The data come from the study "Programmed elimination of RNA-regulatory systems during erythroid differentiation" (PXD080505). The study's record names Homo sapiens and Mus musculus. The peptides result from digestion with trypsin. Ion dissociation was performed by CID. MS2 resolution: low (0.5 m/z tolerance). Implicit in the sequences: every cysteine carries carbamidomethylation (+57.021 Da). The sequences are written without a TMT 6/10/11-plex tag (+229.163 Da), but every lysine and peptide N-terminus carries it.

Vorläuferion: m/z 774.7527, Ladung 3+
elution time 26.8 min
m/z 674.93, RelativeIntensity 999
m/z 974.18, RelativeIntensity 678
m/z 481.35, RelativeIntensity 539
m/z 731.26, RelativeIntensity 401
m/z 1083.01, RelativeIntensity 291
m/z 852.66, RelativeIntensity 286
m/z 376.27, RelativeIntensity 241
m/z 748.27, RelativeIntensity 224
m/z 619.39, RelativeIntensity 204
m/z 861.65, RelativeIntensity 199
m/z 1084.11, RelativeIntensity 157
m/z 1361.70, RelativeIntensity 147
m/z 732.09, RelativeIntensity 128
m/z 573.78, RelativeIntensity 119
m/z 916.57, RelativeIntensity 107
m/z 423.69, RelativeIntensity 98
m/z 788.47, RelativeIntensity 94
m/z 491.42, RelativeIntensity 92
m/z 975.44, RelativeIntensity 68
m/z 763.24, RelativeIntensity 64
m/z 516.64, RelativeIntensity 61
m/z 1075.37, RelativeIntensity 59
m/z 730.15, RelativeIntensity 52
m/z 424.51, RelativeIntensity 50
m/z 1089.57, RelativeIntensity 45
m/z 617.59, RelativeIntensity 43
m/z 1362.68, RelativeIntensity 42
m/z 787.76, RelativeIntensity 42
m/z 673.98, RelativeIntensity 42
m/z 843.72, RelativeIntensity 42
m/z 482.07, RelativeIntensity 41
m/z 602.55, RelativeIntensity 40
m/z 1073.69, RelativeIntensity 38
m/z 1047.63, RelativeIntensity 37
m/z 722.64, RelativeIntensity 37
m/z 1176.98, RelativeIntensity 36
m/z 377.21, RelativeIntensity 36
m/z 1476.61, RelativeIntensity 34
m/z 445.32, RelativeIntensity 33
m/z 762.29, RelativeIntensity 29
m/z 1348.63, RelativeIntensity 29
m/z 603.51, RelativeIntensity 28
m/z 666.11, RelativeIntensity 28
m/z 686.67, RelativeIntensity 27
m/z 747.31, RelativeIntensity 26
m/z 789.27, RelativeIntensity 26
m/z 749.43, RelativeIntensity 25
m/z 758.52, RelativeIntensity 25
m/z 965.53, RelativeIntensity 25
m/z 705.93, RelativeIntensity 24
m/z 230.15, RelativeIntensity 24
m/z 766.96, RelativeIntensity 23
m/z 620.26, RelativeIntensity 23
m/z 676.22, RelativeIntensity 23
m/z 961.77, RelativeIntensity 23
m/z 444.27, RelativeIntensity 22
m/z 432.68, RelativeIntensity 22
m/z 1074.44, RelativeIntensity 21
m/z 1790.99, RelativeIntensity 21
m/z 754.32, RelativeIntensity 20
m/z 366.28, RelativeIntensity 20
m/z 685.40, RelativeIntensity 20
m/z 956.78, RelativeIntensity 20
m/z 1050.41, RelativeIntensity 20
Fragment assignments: y1 +K = 376.27; y2 +D = 491.42; y3 +Q = 619.39; y4 +E = 748.27; y5 +L = 861.65; y7 +DI = 1089.57; y10 +ANS = 1361.70; y11 +D = 1476.61; b3²⁺ +SGK = 366.28; b4²⁺ +D = 423.69; b5²⁺ +D = 481.35; b7²⁺ +AN = 573.78; b8²⁺ +S = 617.59; b9 +D = 1348.63; b9²⁺ = 674.93; b12²⁺ +ILE = 852.66; b13²⁺ +Q = 916.57; b14²⁺ +D = 974.18; b10²⁺ or b3 = 731.26; y1 isotope = 377.21; y3 isotope = 620.26; y4 isotope = 749.43; y10 isotope = 1362.68
ID: SGKDDANSDILEQDK
Confidence: 99%
Theoretical neutral mass: 2321.2319 Da
Intensity explained: 71%
Bond coverage: 11 of 14
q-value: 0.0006
Source protein: Nuclear receptor coactivator 7 (Ncoa7, Q6DFV7)